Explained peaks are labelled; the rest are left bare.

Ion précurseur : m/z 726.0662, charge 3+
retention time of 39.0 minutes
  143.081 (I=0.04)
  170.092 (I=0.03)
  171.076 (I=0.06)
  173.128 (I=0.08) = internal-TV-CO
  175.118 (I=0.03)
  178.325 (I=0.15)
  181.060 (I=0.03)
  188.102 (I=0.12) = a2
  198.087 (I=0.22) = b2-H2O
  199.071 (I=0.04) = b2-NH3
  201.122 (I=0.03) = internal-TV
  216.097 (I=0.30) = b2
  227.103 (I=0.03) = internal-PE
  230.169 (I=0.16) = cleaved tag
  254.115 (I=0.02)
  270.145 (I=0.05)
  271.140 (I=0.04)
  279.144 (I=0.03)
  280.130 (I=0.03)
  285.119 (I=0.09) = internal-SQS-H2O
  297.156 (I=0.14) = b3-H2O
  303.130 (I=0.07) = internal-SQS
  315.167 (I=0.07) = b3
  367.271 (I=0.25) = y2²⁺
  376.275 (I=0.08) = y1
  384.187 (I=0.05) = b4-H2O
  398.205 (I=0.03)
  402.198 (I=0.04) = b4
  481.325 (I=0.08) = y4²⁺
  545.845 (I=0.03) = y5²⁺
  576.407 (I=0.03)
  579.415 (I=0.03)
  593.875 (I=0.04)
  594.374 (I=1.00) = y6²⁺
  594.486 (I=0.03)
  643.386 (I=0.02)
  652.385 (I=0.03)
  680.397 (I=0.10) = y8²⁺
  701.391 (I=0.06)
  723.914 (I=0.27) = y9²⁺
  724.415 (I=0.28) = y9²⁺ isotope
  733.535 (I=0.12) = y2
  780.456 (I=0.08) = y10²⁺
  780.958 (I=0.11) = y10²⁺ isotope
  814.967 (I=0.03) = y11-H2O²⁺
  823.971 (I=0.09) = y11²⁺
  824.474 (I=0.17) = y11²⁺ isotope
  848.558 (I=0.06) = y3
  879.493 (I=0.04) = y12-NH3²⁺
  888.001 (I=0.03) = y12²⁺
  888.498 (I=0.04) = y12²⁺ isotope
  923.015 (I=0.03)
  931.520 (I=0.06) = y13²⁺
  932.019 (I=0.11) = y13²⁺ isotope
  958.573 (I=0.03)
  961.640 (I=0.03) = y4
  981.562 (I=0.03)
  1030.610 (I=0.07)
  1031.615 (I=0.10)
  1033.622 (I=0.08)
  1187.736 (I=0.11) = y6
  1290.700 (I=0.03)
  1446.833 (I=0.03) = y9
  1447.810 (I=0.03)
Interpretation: NTVSQSISGDPEIDK[+229.1629]K[+229.1629]
Posterior probability: 99%
Other possibilities: n/a
Molecular formula: C87[13C]8H160N22[15N]2O33 | Calculated monoisotopic mass: 2175.1789 Da | Explained intensity: 80% | Cleavages seen: 13 of 15 | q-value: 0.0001 | Source protein: Eukaryotic translation initiation factor 2A (EIF2A, Q9BY44) | Organism: Homo sapiens | Neutral mass: 2175.177 Da | Order not fixed by the main ion series: N1-T2, G9-D10

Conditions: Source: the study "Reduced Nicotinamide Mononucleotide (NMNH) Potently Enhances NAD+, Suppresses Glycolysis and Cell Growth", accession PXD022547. The origin of the sample is Homo sapiens. The sample: material: cultured cells. The digest was prepared with trypsin. Instrument: Orbitrap Fusion Lumos (fragmentation by HCD).